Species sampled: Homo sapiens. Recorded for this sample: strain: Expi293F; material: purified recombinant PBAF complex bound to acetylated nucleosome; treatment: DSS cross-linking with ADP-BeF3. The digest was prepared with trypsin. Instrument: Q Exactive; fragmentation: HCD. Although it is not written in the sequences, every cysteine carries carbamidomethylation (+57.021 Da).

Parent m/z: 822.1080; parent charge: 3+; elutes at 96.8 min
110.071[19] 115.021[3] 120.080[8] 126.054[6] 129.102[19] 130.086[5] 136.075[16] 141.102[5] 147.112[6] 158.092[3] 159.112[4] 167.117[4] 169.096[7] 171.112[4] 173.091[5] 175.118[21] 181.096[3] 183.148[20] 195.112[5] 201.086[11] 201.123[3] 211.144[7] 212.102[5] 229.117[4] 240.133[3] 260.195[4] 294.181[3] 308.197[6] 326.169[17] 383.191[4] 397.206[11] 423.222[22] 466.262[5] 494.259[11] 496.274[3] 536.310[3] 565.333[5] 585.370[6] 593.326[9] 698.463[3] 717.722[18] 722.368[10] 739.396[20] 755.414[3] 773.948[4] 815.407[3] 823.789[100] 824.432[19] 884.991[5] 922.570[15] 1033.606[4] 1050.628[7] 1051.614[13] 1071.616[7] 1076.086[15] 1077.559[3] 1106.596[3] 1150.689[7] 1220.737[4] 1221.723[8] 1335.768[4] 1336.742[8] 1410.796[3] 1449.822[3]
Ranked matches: {"AEIPAVDPNFPNKPPLTFDIIR": 0.75, "anything else": 0.25}
What each peak is: immonium F = 120.080; y1-NH3 = 158.092; a2 = 173.091; y1 = 175.118; b2 = 201.086; y9 2+ = 536.310; y19 3+ = 717.722; y20 3+ = 755.414; y15 2+ = 884.991; y9 = 1071.616; y19 2+ = 1076.086; y12 = 1410.796